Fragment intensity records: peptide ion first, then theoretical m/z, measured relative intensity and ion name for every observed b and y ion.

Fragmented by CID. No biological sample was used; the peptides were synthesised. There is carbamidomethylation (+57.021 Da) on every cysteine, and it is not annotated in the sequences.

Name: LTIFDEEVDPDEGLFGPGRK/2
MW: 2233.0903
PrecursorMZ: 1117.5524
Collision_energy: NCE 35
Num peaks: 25
457.288 1 y4
514.310 3 y5
586.807 2 y11++
590.318 1 b5
661.378 3 y6
774.462 1 y7
822.897 3 y15++
831.484 9 y8
848.404 5 b7
947.472 4 b8
953.945 4 y17++
960.526 23 y9
1010.487 3 y18++
1044.500 12 b19++
1062.499 19 b9
1075.553 2 y10
1172.606 100 y11
1274.579 3 b11
1287.633 15 y12
1386.701 7 y13
1403.621 1 b12
1515.744 4 y14
1644.786 3 y15
1720.795 1 b15
1759.813 2 y16

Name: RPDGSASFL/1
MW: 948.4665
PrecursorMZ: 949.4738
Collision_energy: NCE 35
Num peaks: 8
369.188 100 b3
426.210 3 b4
513.242 3 b5
524.271 2 y5
584.279 8 b6
671.311 3 b7
793.373 11 y8
818.379 39 b8

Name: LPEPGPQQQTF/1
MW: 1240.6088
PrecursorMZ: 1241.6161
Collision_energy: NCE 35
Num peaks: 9
719.372 7 b7
748.362 9 y6
805.384 2 y7
847.431 6 b8
902.437 100 y8
975.489 10 b9
1031.479 5 y9
1076.537 7 b10
1128.532 8 y10

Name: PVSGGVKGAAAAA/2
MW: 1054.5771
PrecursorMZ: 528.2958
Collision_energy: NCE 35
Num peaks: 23
161.092 3 y2
197.128 10 b2
284.160 5 b3
341.182 2 b4
341.698 8 b8++
398.203 2 b5
412.735 3 b10++
431.225 3 y6
448.253 23 b11++
479.769 5 y12++
483.772 100 b12++
497.272 23 b6
559.320 3 y7
625.367 7 b7
658.388 1 y8
715.410 3 y9
753.425 4 b9
772.431 5 y10
824.462 9 b10
859.463 46 y11
895.500 20 b11
958.532 2 y12
966.537 2 b12

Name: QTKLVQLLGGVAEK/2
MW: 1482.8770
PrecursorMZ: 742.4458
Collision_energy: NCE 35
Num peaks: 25
347.193 20 y3
471.293 20 b4
491.308 7 b9++
503.282 27 y5
560.304 87 y6
570.361 20 b5
604.872 20 b12++
627.893 93 y12++
669.393 40 b13++
673.388 60 y7
678.417 27 y13++
698.420 33 b6
786.472 53 y8
811.504 7 b7
914.531 100 y9
924.588 20 b8
981.609 7 b9
1013.599 80 y10
1038.631 7 b10
1126.683 40 y11
1137.699 13 b11
1208.736 13 b12
1254.778 13 y12
1337.779 13 b13
1355.826 7 y13

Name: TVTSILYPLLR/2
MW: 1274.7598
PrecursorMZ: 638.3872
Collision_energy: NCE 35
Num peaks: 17
201.123 4 b2
302.171 4 b3
389.203 2 b4
401.287 1 y3
444.289 1 y7++
498.340 54 y4
502.287 16 b5
538.329 20 y9++
587.863 2 y10++
615.371 30 b6
661.403 96 y5
774.487 100 y6
778.435 12 b7
887.571 9 y7
974.603 9 y8
1075.651 21 y9
1101.655 2 b10

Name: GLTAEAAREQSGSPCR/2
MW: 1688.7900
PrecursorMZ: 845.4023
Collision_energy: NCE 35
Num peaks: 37
272.160 4 b3
335.150 1 y2
343.198 3 b4
432.202 24 y3
450.233 2 b9++
472.240 4 b5
514.262 2 b10++
519.234 8 y4
538.749 6 y9++
543.277 6 b6
557.778 2 b11++
574.267 6 y10++
576.256 24 y5
586.289 4 b12++
609.786 100 y11++
614.314 5 b7
629.805 8 b13++
663.288 28 y6
674.307 3 y12++
709.826 7 y13++
758.346 3 b15++
760.350 11 y14++
770.416 27 b8
791.346 66 y7
816.892 4 y15++
899.458 39 b9
920.389 42 y8
1027.517 24 b10
1076.490 2 y9
1114.549 15 b11
1147.527 1 y10
1171.570 13 b12
1218.564 1 y11
1258.602 56 b13
1347.607 1 y12
1355.655 2 b14
1515.686 15 b15